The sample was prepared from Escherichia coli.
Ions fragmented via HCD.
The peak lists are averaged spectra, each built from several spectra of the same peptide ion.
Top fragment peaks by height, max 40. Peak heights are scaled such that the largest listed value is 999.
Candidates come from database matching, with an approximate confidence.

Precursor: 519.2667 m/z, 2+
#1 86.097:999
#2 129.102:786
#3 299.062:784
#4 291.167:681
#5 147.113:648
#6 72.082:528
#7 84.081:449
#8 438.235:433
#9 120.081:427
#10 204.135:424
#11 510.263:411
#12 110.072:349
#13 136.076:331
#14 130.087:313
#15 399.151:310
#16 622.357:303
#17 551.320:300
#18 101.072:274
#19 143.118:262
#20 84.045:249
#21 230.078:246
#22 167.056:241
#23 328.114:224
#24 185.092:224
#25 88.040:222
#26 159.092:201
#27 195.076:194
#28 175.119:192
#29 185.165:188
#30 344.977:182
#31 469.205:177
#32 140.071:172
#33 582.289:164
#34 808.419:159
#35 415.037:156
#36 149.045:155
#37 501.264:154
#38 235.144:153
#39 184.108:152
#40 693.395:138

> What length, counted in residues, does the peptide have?
Number of residues: 10.

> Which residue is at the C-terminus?
Lysine, written K.

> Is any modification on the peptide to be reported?
No reportable modification.

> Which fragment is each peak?
147.113 y1 +K | 204.135 y2 +G | 291.167 y3 +S | 438.235 y4 +F | 551.320 y5 +L | 622.357 y6 +A | 693.395 y7 +A | 808.419 y8 +D | 129.102 y1-H2O | 130.087 y1-NH3 | 328.114 b3-NH3 | 399.151 b4-NH3 | 469.205 b5-H2O | 582.289 b6-H2O | 101.072 a1 | 510.263 parent-H2O^2 | 84.045 imm Q-NH3 | 84.081 imm K-NH3 | 86.097 imm L/I | 88.040 imm D | 120.081 imm F

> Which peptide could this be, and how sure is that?
QTDAALFSGK
Confidence: very high, 99%
Competing matches: n/a

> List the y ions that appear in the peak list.
y1, y2, y3, y4, y5, y6, y7 and y8.

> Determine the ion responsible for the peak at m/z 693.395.
The ion y7 accounts for m/z 693.395: the last 7 residues (AALFSGK), charge 1+.

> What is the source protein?
DNA translocase FtsK (ftsK, P46889), residues 261 to 270.